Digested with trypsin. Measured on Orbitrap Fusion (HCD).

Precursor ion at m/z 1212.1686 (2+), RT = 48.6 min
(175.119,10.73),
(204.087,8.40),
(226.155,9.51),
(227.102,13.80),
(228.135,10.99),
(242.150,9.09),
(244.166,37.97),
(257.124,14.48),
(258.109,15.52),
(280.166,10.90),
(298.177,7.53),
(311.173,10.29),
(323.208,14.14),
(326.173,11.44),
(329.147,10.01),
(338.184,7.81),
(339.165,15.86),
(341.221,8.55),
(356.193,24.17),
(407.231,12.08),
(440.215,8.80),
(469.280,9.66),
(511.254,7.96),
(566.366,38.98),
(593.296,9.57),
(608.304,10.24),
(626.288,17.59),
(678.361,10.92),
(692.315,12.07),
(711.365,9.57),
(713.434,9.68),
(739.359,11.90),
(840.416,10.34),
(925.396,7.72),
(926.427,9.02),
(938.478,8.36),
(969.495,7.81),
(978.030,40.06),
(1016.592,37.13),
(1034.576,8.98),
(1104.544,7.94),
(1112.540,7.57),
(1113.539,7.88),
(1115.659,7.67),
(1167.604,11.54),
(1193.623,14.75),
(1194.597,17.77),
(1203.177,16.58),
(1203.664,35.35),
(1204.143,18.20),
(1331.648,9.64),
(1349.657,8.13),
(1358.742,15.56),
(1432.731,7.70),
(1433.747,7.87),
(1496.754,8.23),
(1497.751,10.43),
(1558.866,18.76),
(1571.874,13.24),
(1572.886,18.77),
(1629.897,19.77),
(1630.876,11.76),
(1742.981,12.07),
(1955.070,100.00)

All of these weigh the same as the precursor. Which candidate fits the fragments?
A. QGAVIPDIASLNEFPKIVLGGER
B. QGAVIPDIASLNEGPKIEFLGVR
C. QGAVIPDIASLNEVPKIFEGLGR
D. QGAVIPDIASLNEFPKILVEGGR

Answer: C

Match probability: 99%
Labelled peaks: {"y1": 175.119, "y6": 678.361, "y9": 1016.592, "y10": 1115.659, "y12": 1358.742, "y14": 1558.866, "y15": 1629.897, "y16": 1742.981, "y18": 1955.070, "y18++": 978.030, "y19++": 1034.576, "b3": 257.124, "b4": 356.193, "b5": 469.280, "b4-H2O": 338.184, "b4-NH3": 339.165, "prec-H2O++": 1203.177, "prec-NH3++": 1203.664, "int. PK": 226.155, "int. LN": 228.135, "int. IPD": 326.173, "int. GAVI": 341.221, "int. NEVP": 440.215}